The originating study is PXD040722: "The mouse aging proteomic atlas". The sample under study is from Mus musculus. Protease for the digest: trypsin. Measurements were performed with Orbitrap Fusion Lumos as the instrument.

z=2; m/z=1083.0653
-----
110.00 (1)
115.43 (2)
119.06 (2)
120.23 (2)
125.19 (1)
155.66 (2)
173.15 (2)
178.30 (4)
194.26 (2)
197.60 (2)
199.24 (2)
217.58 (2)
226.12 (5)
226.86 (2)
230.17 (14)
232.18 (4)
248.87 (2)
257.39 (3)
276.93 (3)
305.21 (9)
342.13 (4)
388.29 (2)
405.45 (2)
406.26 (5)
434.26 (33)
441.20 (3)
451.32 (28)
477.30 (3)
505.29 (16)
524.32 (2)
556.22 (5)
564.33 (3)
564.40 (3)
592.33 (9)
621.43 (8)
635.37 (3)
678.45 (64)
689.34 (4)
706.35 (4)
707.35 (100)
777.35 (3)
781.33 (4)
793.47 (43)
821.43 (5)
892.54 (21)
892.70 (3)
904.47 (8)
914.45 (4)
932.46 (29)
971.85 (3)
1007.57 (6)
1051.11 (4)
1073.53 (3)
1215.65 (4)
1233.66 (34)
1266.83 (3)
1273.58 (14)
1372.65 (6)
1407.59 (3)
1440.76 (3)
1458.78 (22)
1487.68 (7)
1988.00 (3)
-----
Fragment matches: 451.32: y1 | 564.40: y2 | 621.43: y3 | 678.45: y4 | 793.47: y5 | 892.54: y6 | 1007.57: y7 | 1233.66: y9 | 1458.78: y11 | 434.26: b1 | 505.29: b2 | 592.33: b3 | 707.35: b4 | 932.46: b6 | 1273.58: b9 | 1372.65: b10 | 1487.68: b11 | 1215.65: y9-H2O | 1440.76: y11-H2O | 689.34: b4-H2O | 914.45: b6-H2O | 406.26: a1 | 477.30: a2 | 564.33: a3 | 904.47: a6 | 226.12: int PQ | 342.13: int PED | 441.20: int PEDV | 556.22: int PEDVD | 305.21: cleaved tag
Putative peptide: (tmtpro)-EASDPQPEDVDGGLK(tmtpro) - near certain, 99%
Calculated monoisotopic mass: 2164.1145 Da
Mass error: +0.7 ppm
Explained intensity: 83%
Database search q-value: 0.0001
Source protein: F-actin-capping protein subunit alpha-1 (Capza1, P47753)
Protein positions: 104-118
Protein's organism: Mus musculus
Precursor neutral mass: 2164.116 Da
Order taken from the database: P5-Q6, P7-E8